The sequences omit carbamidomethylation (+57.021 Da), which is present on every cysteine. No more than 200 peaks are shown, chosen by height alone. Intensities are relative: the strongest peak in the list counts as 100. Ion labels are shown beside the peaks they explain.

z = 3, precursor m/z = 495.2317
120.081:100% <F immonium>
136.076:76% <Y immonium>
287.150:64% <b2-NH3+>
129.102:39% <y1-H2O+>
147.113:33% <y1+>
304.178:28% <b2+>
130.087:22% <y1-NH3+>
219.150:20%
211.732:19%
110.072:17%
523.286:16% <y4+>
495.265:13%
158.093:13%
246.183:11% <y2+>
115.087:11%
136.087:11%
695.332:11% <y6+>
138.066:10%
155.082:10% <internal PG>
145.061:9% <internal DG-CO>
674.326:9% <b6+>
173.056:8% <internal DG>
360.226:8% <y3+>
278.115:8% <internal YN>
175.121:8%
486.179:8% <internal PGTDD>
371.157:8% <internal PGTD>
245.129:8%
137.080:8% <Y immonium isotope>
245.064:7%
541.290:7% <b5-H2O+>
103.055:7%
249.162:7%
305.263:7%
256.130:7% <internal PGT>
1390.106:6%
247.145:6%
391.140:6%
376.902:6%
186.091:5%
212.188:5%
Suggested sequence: FRPGTDDGDYNVK (99%)
Modified residues: none; Molecular formula: C64H94N18O23; Cleavages seen: 7 of 12; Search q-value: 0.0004; Protein: Translation initiation factor IF-3 (infC, A0AAE5ZCV1); Position in protein: 92-104; Neutral mass: 1482.673 Da; Stretches of unproven order: F1-R2, P3-D6, G8-D9

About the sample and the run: Taxon: Cupriavidus necator H16. Recorded for this sample: strain: Re2058/pCB113 (derived from H16); material: promoter pull-down eluate from crude protein extract; medium: mineral salts medium with canola oil and urea; treatment: promoter DNA pull-down. For digestion, trypsin was used. Instrument of acquisition: Q Exactive HF. Fragment peaks have been charge-reduced to 1+ wherever their charge could be determined.